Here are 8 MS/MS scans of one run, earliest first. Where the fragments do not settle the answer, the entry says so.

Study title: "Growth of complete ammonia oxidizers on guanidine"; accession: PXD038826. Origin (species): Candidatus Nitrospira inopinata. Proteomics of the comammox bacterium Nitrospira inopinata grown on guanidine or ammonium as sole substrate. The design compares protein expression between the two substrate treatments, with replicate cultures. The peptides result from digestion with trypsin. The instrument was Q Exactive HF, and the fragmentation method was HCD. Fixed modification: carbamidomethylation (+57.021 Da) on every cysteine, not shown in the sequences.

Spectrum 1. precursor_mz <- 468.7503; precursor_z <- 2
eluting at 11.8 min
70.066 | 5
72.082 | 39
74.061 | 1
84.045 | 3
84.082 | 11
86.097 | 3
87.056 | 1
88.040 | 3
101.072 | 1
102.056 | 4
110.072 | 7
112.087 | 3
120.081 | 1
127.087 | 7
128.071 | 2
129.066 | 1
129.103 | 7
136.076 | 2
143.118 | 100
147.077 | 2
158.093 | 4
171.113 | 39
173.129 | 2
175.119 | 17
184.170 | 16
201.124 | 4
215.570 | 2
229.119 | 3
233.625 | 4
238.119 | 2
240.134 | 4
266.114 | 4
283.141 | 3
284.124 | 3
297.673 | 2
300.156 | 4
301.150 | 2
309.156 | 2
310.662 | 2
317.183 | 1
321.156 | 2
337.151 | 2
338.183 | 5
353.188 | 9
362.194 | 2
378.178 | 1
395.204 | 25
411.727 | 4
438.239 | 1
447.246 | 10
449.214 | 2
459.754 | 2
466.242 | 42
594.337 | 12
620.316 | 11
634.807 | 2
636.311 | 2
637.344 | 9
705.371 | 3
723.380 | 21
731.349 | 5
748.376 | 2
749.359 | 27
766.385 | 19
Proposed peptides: not identified

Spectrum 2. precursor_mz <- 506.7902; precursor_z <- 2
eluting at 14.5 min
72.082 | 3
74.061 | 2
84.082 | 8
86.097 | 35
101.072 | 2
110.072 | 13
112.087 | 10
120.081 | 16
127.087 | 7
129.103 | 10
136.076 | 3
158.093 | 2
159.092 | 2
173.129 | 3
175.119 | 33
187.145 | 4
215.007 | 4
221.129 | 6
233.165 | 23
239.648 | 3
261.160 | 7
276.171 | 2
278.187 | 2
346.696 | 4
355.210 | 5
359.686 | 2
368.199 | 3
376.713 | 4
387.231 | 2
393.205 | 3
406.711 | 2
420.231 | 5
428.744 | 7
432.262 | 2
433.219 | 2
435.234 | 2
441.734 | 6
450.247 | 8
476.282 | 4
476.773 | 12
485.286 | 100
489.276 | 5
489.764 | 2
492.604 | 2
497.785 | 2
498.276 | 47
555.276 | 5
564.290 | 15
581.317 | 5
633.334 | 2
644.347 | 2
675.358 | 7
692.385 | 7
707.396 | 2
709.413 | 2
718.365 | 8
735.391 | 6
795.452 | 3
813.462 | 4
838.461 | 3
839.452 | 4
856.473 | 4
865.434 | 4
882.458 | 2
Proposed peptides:
* (carb)-LFKSYRR	0.55
* LFK(carb)SYRR	0.35
* none of these	0.10
Fragment assignments for the first candidate: 84.082 [immonium K-NH3] | 86.097 [immonium L/I] | 112.087 [immonium R-NH3] | 120.081 [immonium F] | 129.103 [a1] | 136.076 [immonium Y] | 158.093 [y1-NH3] | 175.119 [y1] | 276.171 [a2] | 346.696 [y5-NH3^2+] | 355.210 [y5^2+] | 420.231 [y6-NH3^2+] | 428.744 [y6^2+] | 432.262 [b3] | 497.785 [prec-H2O^2+] | 498.276 [prec-NH3^2+] | 564.290 [y4-NH3] | 581.317 [y4] | 692.385 [y5-NH3] | 709.413 [y5] | 838.461 [b6] | 839.452 [y6-NH3] | 856.473 [y6]

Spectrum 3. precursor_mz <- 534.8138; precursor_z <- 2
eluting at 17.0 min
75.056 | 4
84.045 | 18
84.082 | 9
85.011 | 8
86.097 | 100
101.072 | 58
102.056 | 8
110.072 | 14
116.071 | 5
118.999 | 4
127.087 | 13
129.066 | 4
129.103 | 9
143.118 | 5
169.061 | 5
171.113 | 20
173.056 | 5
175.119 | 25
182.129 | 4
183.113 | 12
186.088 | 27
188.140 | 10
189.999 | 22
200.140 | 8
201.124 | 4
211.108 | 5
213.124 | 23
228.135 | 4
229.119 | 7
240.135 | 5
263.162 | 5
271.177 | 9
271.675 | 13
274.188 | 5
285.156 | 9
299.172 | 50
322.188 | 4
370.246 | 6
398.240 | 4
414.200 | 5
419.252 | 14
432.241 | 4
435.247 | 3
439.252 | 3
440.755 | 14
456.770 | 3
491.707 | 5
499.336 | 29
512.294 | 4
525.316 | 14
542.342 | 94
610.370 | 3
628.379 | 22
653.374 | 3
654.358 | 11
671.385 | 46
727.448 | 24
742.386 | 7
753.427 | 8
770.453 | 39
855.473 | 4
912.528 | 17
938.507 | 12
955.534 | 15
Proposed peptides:
* IGQVEPK(carb)VR	0.90
Fragment assignments: 84.045 [immonium E-H2O] | 86.097 [immonium L/I] | 101.072 [immonium Q] | 102.056 [immonium E] | 143.118 [a2] | 171.113 [b2] | 175.119 [y1] | 186.088 [int(GQ)] | 200.140 [int(QV-CO)] | 201.124 [int(VE-CO)] | 211.108 [int(VE-H2O)] | 228.135 [int(QV)] | 229.119 [int(VE)] | 263.162 [y4-NH3^2+] | 271.177 [a3] | 271.675 [y4^2+] | 274.188 [y2] | 285.156 [int(GQV)] | 299.172 [b3] | 370.246 [a4] | 398.240 [b4] | 414.200 [int(GQVE)] | 440.755 [y7-H2O^2+] | 525.316 [y4-NH3] | 542.342 [y4] | 653.374 [y5-H2O] | 654.358 [y5-NH3] | 671.385 [y5] | 753.427 [y6-NH3] | 770.453 [y6] | 938.507 [y8-NH3] | 955.534 [y8]

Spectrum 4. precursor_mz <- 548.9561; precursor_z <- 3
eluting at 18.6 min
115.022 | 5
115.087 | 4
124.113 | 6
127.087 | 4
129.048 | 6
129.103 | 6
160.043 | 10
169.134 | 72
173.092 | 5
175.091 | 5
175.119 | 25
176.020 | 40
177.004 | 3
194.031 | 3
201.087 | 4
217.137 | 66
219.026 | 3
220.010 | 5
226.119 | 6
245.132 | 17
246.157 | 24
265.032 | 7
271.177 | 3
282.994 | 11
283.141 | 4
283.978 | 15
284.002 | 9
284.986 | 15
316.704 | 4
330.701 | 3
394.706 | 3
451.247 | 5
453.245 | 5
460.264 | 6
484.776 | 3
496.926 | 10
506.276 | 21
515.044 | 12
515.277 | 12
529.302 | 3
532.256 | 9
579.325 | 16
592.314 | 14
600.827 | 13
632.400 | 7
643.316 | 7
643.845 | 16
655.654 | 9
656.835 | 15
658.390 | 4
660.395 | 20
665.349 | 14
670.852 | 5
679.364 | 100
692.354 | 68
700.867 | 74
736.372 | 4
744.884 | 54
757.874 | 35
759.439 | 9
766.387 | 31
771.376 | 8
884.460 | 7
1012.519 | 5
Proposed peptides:
* IMAEK(carb)QLQAERER	0.85
* none of these	0.15
Fragment assignments: 173.092 [int(AE-CO)] | 175.119 [y1] | 201.087 [int(AE)] | 217.137 [a2] | 245.132 [b2] | 394.706 [y6^2+] | 451.247 [y7^2+] | 460.264 [y3] | 506.276 [y8-H2O^2+] | 515.277 [y8^2+] | 592.314 [y9-NH3^2+] | 600.827 [y9^2+] | 643.316 [y5-NH3] | 656.835 [y10-NH3^2+] | 665.349 [y10^2+] | 692.354 [y11-NH3^2+] | 700.867 [y11^2+] | 757.874 [y12-NH3^2+] | 766.387 [y12^2+] | 771.376 [y6-NH3] | 884.460 [y7-NH3] | 1012.519 [y8-NH3]

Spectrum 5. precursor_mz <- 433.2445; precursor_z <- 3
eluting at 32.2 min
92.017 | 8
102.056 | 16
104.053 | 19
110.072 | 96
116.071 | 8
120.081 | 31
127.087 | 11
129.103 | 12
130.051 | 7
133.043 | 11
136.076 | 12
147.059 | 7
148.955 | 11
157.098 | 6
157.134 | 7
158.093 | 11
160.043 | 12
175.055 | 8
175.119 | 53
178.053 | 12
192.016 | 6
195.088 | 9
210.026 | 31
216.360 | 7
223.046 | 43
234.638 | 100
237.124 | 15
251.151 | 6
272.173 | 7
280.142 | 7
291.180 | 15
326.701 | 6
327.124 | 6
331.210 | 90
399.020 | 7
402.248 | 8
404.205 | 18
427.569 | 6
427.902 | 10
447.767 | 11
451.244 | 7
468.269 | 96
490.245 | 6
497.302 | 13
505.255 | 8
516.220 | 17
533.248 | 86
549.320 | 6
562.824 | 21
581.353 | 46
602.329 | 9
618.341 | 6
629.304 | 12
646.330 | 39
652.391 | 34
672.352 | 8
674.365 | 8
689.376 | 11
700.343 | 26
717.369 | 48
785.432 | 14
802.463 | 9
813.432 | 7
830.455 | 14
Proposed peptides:
* (carb)-RGFEIALHGVR	0.75
* none of these	0.25
Fragment assignments: 102.056 [immonium E] | 110.072 [immonium H] | 120.081 [immonium F] | 129.103 [int(GV-CO)] | 157.098 [int(GV)] | 158.093 [y1-NH3] | 175.119 [y1] | 195.088 [int(HG)] | 234.638 [y4^2+] | 251.151 [int(LH)] | 291.180 [y5^2+] | 326.701 [y6^2+] | 331.210 [y3] | 404.205 [b3] | 427.569 [prec-NH3^3+] | 447.767 [y8^2+] | 451.244 [y4-NH3] | 468.269 [y4] | 505.255 [a4] | 516.220 [b4-NH3] | 533.248 [b4] | 581.353 [y5] | 618.341 [a5] | 629.304 [b5-NH3] | 646.330 [b5] | 652.391 [y6] | 689.376 [a6] | 700.343 [b6-NH3] | 717.369 [b6] | 802.463 [a7] | 813.432 [b7-NH3] | 830.455 [b7]

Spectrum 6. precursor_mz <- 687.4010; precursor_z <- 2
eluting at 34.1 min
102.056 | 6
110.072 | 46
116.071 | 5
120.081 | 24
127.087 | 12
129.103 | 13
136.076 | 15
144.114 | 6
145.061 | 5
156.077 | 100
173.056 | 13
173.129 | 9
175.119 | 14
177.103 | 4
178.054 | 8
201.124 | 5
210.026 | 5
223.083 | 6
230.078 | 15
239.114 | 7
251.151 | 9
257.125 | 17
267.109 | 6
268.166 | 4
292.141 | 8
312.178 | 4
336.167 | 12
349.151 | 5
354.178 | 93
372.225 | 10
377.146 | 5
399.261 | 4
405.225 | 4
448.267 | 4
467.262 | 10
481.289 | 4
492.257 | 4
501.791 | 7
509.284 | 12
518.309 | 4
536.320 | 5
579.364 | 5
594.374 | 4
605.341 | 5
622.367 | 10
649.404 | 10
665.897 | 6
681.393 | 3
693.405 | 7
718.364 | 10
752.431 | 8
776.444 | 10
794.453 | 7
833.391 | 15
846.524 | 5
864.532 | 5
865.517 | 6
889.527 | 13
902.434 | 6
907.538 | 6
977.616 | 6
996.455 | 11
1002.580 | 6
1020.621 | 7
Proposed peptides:
* SLK(carb)HLATIIPTH	0.85
* none of these	0.15
Fragment assignments: 110.072 [immonium H] | 156.077 [y1] | 173.129 [a2] | 201.124 [b2] | 239.114 [y2-H2O] | 251.151 [int(HL)] | 257.125 [y2] | 336.167 [y3-H2O] | 354.178 [y3] | 372.225 [b3] | 399.261 [int(LATI)] | 467.262 [y4] | 481.289 [a4] | 492.257 [b4-NH3] | 501.791 [y9^2+] | 509.284 [b4] | 594.374 [a5] | 605.341 [b5-NH3] | 622.367 [b5] | 681.393 [y6] | 693.405 [b6] | 752.431 [y7] | 776.444 [b7-H2O] | 794.453 [b7] | 865.517 [y8] | 889.527 [b8-H2O] | 907.538 [b8] | 1002.580 [y9] | 1020.621 [b9]

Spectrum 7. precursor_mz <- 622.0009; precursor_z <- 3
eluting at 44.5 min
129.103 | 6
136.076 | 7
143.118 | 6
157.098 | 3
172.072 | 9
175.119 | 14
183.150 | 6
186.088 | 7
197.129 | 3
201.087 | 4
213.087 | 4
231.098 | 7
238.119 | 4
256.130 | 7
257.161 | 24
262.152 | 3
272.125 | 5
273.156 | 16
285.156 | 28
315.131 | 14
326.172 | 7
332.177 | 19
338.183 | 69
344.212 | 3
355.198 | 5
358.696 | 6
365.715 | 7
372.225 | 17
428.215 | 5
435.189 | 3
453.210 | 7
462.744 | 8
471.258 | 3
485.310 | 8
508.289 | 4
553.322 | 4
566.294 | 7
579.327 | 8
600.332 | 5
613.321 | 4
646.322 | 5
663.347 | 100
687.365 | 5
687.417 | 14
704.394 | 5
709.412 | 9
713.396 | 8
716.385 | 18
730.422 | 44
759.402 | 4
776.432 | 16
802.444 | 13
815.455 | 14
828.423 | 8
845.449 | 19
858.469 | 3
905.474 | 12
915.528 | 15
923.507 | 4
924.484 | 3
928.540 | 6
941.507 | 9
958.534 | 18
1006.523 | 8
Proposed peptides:
* FAAGEVSAAEIVHAYGLR via the M+3 peak	0.90
Fragment assignments: 136.076 [immonium Y] | 175.119 [y1] | 358.696 [y6^2+] | 508.289 [y4] | 579.327 [y5] | 600.332 [y11^2+] | 716.385 [y6] | 815.455 [y7] | 928.540 [y8]

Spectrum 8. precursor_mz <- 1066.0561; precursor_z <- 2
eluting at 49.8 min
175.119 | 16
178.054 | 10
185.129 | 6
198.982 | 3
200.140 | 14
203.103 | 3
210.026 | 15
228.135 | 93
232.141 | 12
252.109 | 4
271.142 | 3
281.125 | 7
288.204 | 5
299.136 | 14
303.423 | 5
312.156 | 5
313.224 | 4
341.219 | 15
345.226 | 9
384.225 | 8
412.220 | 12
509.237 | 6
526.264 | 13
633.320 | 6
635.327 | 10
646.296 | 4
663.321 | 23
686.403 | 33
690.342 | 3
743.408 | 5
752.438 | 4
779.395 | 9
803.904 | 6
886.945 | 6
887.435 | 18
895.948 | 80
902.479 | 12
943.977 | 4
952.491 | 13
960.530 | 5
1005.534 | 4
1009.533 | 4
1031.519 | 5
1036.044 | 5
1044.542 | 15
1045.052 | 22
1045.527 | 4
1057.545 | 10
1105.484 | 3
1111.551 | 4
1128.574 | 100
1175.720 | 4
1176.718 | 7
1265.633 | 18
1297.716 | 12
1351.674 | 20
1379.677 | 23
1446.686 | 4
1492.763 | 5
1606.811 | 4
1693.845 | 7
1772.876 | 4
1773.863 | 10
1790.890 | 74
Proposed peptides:
* (carb)-AIIPSNINHPESEPMIIGR	0.90
Fragment assignments: 175.119 [y1] | 200.140 [a2] | 228.135 [b2] | 232.141 [y2] | 252.109 [int(NH)] | 281.125 [int(PSN-H2O)] | 299.136 [int(PSN)] | 313.224 [a3] | 341.219 [b3] | 345.226 [y3] | 412.220 [int(IPSN)] | 526.264 [int(PSNIN)] | 633.320 [y11^2+] | 663.321 [int(PSNINH)] | 686.403 [y6] | 690.342 [y12^2+] | 752.438 [b7] | 803.904 [y14^2+] | 886.945 [y16-H2O^2+] | 887.435 [y16-NH3^2+] | 895.948 [y16^2+] | 902.479 [y8] | 943.977 [y17-NH3^2+] | 952.491 [y17^2+] | 1031.519 [y9] | 1057.545 [prec-NH3^2+] | 1111.551 [y10-NH3] | 1128.574 [y10] | 1265.633 [y11] | 1379.677 [y12] | 1492.763 [y13] | 1606.811 [y14] | 1693.845 [y15] | 1772.876 [y16-H2O] | 1773.863 [y16-NH3] | 1790.890 [y16]